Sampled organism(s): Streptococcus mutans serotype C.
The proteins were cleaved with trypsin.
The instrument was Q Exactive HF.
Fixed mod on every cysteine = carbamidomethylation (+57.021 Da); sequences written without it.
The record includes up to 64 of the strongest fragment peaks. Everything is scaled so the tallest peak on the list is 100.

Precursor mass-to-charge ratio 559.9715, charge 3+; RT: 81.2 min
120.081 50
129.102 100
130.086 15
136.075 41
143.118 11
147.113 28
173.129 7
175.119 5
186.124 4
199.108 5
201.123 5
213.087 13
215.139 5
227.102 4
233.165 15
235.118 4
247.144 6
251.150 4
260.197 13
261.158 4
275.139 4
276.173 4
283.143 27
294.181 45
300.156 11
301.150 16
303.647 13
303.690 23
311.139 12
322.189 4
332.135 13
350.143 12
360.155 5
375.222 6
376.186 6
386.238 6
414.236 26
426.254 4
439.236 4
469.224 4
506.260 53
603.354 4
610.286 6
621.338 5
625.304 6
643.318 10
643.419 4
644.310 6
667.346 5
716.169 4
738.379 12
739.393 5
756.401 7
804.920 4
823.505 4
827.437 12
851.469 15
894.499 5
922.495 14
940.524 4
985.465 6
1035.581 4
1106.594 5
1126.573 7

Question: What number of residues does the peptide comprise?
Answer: A total of 14 residues.

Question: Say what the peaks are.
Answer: y1 +K at 147.11; y2 +F at 294.18; y4 +PD at 506.26; y5 +H at 643.32; y6 +L at 756.40; y7 +A at 827.44; y8 +L at 940.52; y10 +DA at 1126.57; b3 +KYF at 439.24; b5 +LD at 667.35; b6 +A at 738.38; b7 +L at 851.47; b8 +A at 922.50; b9 +L at 1035.58; y1-H2O at 129.10; y1-NH3 at 130.09; y5-H2O at 625.30; b2-NH3 at 275.14; internal PD at 213.09; internal FL-CO at 233.17; internal HP at 235.12; internal LH at 251.15; internal FL at 261.16; internal YF-CO at 283.14; internal LDA at 300.16; internal YF at 311.14; internal ALH at 322.19; internal HPD at 350.14; internal PDF at 360.16; internal FLD at 376.19; imm. F at 120.08; imm. Y at 136.08

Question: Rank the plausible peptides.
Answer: KYFLDALALHPDFK [secure, 99%]

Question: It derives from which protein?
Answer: Uncharacterized protein (Q53UB2), residues 122 to 135 (not unique: other genes encoding it, 1).

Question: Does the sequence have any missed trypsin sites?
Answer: 1, C-terminal to K1.

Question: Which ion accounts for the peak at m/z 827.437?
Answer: It is y7 at m/z 827.437: the last 7 residues (ALHPDFK), charge 1+.

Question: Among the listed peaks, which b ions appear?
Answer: b3, b5, b6, b7, b8 and b9.